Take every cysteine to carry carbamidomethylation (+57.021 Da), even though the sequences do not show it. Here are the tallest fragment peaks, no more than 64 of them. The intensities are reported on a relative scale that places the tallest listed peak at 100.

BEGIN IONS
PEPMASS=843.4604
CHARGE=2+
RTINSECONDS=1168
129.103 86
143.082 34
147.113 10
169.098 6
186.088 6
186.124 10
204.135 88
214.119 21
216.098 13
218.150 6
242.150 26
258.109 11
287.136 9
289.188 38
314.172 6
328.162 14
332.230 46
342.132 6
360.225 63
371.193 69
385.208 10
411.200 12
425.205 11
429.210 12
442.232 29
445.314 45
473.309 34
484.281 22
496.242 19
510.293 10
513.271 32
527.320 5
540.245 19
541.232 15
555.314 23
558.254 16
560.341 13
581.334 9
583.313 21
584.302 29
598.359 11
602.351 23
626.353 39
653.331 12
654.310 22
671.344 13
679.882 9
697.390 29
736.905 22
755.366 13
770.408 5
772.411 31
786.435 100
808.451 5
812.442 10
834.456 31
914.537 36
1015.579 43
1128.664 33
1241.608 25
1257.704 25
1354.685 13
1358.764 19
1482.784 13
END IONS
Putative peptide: AAANTELTKPEDIKGK (confident)
Modifications: none
Calculated monoisotopic mass: 1684.8996 Da
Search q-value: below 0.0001
Protein: Amino acid ABC transporter substrate-binding protein, PAAT family (Pden_0716, A1AZY4)
Precursor neutral mass: 1684.906 Da
Stretches of unproven order: P10-E11
Annotated peaks: 786.435 is y7, 204.135 is y2, 129.103 is y1-H2O, 332.230 is y3, 445.314 is y4, 1015.579 is y9, 914.537 is y8, 143.082 is b2, 1128.664 is y10, 834.456 is precursor-H2O++, 442.232 is b9-NH3++, 1241.608 is b12, 1257.704 is y11, 736.905 is y13++, 654.310 is b7-NH3, 214.119 is b3, 583.313 is int(PEDIK), 540.245 is b6-H2O, 1358.764 is y12, 558.254 is b6, 541.232 is b6-NH3, 328.162 is b4, 1354.685 is b13, 671.344 is b7, 560.341 is y5, 216.098 is int(NT), 1482.784 is b14, 755.366 is b8-NH3, 653.331 is b7-H2O, 429.210 is b5, 411.200 is b5-H2O, 186.124 is a3, 147.113 is y1, 679.882 is y12++, 287.136 is int(ANT), 342.132 is int(PED), 186.088 is int(AN), 770.408 is b15++

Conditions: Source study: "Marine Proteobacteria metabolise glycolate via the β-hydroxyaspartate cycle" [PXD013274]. Sampled organism(s): Paracoccus denitrificans PD1222. Sample conditions: strain: PD1222; material: cells; time: mid-exponential phase; extract: SDS lysate, tryptic peptides (SP3). The digestion used trypsin. The instrument was Q Exactive.